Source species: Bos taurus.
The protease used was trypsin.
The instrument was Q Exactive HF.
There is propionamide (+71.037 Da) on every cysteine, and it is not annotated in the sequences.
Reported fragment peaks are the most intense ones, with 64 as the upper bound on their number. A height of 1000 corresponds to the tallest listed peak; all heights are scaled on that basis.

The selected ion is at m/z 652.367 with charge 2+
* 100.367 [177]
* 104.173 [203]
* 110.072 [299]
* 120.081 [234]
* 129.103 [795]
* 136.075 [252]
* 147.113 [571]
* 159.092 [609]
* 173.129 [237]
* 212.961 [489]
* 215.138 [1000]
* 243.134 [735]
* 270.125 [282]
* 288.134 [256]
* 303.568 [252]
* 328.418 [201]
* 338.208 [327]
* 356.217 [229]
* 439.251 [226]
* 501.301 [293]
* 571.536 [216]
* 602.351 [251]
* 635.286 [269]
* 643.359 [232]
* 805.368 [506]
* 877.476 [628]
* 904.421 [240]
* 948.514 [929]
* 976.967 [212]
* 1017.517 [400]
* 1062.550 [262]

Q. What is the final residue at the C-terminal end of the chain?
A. That is lysine (K).

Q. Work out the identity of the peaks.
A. 147.113 = y1+, 501.301 = y4+, 602.351 = y5+, 877.476 = y7+, 948.514 = y8+, 243.134 = b2+, 356.217 = b3+, 129.103 = y1-H2O+, 338.208 = b3-H2O+, 215.138 = a2+, 643.359 = prec-H2O++, 120.081 = imm F

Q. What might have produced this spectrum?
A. ELLAFQTPEKK
Conf.: 99%

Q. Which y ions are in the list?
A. y1, y4, y5, y7 and y8.

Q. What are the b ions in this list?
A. b2 and b3.

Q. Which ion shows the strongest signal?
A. The ion a2+ accounts for m/z 215.138: the first 2 residues (EL), charge 1+, minus CO.

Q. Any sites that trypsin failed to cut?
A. 1 skipped, after K10.